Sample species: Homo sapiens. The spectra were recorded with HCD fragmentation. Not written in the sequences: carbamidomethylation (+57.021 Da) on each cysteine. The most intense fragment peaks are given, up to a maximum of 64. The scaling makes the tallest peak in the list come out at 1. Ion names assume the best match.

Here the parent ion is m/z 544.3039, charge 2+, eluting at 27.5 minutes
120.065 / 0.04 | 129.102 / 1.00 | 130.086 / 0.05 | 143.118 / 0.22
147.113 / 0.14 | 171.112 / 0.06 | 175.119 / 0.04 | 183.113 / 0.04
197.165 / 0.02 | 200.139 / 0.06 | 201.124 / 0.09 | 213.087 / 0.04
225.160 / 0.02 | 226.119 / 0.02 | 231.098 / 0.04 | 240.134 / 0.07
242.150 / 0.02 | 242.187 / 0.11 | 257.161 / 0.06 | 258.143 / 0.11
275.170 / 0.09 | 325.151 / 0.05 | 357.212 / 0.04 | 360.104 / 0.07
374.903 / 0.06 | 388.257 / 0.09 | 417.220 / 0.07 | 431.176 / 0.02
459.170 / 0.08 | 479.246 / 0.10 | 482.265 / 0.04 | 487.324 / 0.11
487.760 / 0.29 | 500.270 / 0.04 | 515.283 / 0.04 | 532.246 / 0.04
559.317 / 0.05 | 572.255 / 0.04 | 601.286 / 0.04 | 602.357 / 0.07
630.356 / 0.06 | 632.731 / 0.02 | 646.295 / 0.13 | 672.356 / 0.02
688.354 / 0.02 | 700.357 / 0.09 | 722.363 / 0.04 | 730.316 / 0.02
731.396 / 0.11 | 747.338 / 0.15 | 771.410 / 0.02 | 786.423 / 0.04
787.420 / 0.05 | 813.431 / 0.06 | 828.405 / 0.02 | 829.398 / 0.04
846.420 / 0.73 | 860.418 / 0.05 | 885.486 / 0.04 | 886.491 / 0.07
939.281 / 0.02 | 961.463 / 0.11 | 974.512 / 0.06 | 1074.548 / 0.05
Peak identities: y1-H2O+ 129.102, y1-NH3+ 130.086, y1+ 147.113, b2-NH3+ 225.160, internal LQ 242.150, b2+ 242.187, y2-H2O+ 257.161, y2-NH3+ 258.143, y2+ 275.170, b3+ 357.212, internal DED 360.104, y3+ 388.257, internal DEDV 459.170, y8-NH3++ 479.246, y4+ 487.324, y8++ 487.760, b5+ 601.286, y5+ 602.357, a6+ 672.356, b6+ 700.357, y6+ 731.396, b7+ 813.431, y7-H2O+ 828.405, y7-NH3+ 829.398, y7+ 846.420, y8+ 974.512
Best match: LKDEDVLQK, probability 99%
Modified residues: none | Elemental formula: C47H82N12O17 | Monoisotopic mass: 1086.5921 Da | Error: +1.1 ppm | Bond coverage: 8 of 8 | Species: Homo sapiens | Order not fixed by the main ion series: none